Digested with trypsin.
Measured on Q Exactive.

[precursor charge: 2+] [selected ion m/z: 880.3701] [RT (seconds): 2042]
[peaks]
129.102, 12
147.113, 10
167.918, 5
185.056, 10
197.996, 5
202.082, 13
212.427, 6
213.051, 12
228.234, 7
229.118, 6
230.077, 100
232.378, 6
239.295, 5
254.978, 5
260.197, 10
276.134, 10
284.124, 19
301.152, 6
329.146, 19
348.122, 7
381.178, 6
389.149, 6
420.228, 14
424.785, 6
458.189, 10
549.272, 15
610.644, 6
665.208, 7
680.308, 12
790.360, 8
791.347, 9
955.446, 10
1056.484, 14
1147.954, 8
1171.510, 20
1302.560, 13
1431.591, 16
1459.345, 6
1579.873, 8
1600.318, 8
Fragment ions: 147.113 [y1]; 260.197 [y2]; 420.228 [y3]; 549.272 [y4]; 680.308 [y5]; 955.446 [y7]; 1056.484 [y8]; 1171.510 [y9]; 1302.560 [y10]; 1431.591 [y11]; 230.077 [b2]; 329.146 [b3]; 458.189 [b4]; 129.102 [y1-H2O]; 790.360 [y6-H2O]; 791.347 [y6-NH3]; 213.051 [b2-NH3]; 202.082 [a2]; 301.152 [a3]; 229.118 [internal VE]; 276.134 [internal FQ]; 348.122 [internal MDT]; 389.149 [internal QME]
Best candidate: DNVEMDTFQMEC[+57.0215]LK 0.99
Calculated mass: 1758.7263 Da | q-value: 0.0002 | Order taken from the database: D1-N2, F8-Q9